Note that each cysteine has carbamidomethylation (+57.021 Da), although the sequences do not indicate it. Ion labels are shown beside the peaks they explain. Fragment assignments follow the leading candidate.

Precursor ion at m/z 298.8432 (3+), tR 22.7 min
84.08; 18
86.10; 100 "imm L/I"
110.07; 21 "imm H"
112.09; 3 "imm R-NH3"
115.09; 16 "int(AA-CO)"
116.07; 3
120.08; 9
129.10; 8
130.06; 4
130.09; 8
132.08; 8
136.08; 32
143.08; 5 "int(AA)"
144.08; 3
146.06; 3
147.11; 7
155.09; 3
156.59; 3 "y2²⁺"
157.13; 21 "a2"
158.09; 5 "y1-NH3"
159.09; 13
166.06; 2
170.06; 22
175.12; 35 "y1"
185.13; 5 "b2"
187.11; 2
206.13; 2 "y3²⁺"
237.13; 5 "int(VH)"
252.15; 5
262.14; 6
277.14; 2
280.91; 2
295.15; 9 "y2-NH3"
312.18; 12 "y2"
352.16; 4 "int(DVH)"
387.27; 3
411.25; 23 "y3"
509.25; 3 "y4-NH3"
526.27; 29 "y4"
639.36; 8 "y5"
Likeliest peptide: LAALDVHR
Certainty: very strong, 99%
PTMs: none
Chemical formula: C39H67N13O11
Precursor error: -0.6 ppm
Cleavages seen: 6 of 7
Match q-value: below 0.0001
From protein: DEAD/DEAH box helicase domain-containing protein (TGME49_294350, A0A125YTI6)
Organism: Toxoplasma gondii
Neutral mass: 893.508 Da
Stretches of unproven order: L1-A2

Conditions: In terms of species, the sample is from Toxoplasma gondii ME49. Sample conditions: strain: ME49; extract: in-gel tryptic digest. The protein sample was treated with trypsin for digestion. MS used: Orbitrap Eclipse.